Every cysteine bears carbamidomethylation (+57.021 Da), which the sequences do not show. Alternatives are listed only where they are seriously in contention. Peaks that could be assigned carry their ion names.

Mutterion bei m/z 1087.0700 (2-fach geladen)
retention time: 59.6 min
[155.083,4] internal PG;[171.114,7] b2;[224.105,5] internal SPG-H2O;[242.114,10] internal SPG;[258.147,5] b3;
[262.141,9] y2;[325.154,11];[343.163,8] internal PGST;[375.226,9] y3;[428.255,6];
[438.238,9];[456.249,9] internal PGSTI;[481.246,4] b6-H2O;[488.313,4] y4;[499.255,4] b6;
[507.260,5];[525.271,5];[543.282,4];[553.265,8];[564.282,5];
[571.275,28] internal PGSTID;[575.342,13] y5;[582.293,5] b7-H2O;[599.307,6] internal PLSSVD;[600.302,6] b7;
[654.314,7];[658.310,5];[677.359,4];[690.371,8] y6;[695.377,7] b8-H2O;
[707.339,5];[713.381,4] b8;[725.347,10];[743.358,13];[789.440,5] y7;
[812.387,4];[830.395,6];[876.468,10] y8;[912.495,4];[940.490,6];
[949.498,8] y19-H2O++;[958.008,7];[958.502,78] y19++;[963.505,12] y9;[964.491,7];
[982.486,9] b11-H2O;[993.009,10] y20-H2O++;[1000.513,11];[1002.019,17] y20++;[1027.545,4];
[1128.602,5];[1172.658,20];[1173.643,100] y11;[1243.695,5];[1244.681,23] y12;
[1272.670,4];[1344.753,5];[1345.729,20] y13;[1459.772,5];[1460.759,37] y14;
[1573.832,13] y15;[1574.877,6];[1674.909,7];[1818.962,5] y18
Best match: VASPGSTIDTAPLSSVDSLIN[Deamidated]K
Match confidence: almost certain
Modified residues: deamidation on N21; Chemical formula: C93H157N23O36; Calculated mass: 2172.1162 Da; Source protein: Cingulin (CGN, Q9P2M7); Residues: 163-184; Species: Homo sapiens; Measured neutral mass: 2172.125 Da; Order not fixed by the main ion series: V1-A2, G5-S6, P12-L13, N21-K22

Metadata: In terms of species, the sample is from Homo sapiens. The digest was prepared with trypsin. The fragments were produced by HCD.